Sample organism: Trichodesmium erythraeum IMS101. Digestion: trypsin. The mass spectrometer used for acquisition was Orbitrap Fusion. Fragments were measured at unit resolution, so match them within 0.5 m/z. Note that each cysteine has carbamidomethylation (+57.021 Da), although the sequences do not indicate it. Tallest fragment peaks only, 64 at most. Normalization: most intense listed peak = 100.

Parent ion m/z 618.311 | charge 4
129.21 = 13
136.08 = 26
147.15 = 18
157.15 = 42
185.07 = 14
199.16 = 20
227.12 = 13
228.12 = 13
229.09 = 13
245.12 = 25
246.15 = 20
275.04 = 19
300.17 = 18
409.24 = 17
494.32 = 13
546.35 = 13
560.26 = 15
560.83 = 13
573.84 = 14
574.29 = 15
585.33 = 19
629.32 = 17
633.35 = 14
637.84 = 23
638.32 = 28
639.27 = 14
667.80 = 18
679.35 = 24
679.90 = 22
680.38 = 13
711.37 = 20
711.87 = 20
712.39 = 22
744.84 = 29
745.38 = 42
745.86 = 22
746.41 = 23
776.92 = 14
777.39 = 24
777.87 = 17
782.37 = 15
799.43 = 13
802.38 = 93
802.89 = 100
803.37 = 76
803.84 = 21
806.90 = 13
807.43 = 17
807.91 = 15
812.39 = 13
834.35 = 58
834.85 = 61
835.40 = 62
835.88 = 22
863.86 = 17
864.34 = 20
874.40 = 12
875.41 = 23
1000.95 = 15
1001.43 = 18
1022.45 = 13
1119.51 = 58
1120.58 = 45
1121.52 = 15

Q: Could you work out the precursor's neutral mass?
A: 2469.215 Da; that is (m/z − 1.00728) times 4.

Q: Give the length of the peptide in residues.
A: Residues: 20.

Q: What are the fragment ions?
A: y(9) at 1119.51, y(9) iso1 at 1120.58, b(6) at 745.38, Y immonium at 136.08, b(2) at 245.12, y(7) at 875.41, b(5) at 585.33, y(1) at 147.15, y(14)^2 at 863.86, y(3) at 409.24, y(9)^2 at 560.26, y(16)^2 at 1000.95, y(5) at 633.35, y(2)-17 at 229.09, y(4) at 546.35, y(8) at 1022.45, y(13)^2 at 806.90

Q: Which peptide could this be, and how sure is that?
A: EDLINCINNHKPFEISHYVK
Confidence: confident
Close rivals: -

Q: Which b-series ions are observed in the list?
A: b2, b5 and b6.

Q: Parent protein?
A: Methyltransferase type 11 (Tery_2390, Q112G6), residues 346 to 365.

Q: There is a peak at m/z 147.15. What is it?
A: The ion y(1) accounts for m/z 147.15: the last residue (K), charge 1+.